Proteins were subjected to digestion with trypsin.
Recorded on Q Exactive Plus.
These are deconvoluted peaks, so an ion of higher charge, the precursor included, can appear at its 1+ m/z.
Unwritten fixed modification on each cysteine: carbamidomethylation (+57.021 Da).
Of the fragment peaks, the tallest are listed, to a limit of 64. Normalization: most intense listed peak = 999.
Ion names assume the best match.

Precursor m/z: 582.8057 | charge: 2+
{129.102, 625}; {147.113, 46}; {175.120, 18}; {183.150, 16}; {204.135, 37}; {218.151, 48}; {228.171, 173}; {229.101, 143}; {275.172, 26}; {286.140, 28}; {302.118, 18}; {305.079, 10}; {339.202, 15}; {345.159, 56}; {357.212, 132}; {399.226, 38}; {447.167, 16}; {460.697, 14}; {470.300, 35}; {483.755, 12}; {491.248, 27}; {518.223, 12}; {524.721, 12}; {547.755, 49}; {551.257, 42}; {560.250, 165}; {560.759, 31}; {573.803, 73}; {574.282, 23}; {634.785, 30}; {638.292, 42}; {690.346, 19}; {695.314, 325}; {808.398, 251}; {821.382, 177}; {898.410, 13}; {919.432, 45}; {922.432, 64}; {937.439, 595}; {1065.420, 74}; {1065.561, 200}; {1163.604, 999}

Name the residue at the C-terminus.
Residue: arginine (R).

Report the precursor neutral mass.
First m/z − 1.00728, then × 2: 1163.597 Da.

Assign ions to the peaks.
* 175.120 = y1 +R
* 551.257 = y5
* 638.292 = y6 +S
* 695.314 = y7 +G
* 808.398 = y8 +I
* 937.439 = y9 +E
* 228.171 = b2 +VK
* 357.212 = b3 +E
* 470.300 = b4 +I
* 919.432 = y9-H2O
* 339.202 = b3-H2O
* 573.803 = precursor-H2O 2+

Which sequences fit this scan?
#1 VKEIGSTMSGR - 0.99

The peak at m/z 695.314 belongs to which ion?
The annotation at m/z 695.314 is y7, which stands for the last 7 residues (GSTMSGR), charge 1+.

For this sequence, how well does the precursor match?
We calculate m/z 582.8057, so the error is 0.0 ppm.